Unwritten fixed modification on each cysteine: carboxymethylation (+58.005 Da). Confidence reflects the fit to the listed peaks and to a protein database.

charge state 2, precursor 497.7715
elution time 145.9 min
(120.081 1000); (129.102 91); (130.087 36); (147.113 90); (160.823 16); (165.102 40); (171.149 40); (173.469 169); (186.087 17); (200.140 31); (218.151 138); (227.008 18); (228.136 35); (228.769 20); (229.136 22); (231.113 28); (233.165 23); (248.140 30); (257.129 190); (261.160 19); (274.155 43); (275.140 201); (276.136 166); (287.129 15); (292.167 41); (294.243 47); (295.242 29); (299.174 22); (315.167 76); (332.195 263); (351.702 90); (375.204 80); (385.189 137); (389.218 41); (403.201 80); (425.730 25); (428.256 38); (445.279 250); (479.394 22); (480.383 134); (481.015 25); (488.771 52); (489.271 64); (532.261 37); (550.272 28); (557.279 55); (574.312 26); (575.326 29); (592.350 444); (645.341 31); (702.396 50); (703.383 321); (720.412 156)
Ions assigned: imm F 120.081 | y1-18 129.102 | y1-17 130.087 | y1 147.113 | int. NA 186.087 | y2-18 200.140 | y2 218.151 | int. LN 228.136 | int. FL-28 233.165 | int. FQ-28 248.140 | b2-18 257.129 | int. FL 261.160 | b2 275.140 | int. FQ 276.136 | int. LNA 299.174 | y3-17 315.167 | y3 332.195 | a3 375.204 | b3-18 385.189 | int. QFL 389.218 | b3 403.201 | y7-17(2+) 425.730 | y4-17 428.256 | y4 445.279 | parent-18(2+) 488.771 | parent-18(2+)+i 489.271 | b4-18 532.261 | b4 550.272 | y5-17 575.326 | y5 592.350 | b5-18 645.341 | y6-17 703.383 | y6 720.412
First choice: [Formyl]-VFQFLNAK
Confidence in the match: 0.85
Alternatives: none found
Mods: formylation on the N-terminus
Chemical formula: C48H71N11O12
Theoretical neutral mass: 993.5284 Da
Error: +0.1 ppm
Matched intensity: 82%
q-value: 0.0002
Species: Homo sapiens
Measured neutral mass: 993.528 Da
Order not fixed by the main ion series: V1-F2

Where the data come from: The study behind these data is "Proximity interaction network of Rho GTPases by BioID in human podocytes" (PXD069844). Species sampled: Homo sapiens. Protease: trypsin. Source instrument: Orbitrap Fusion.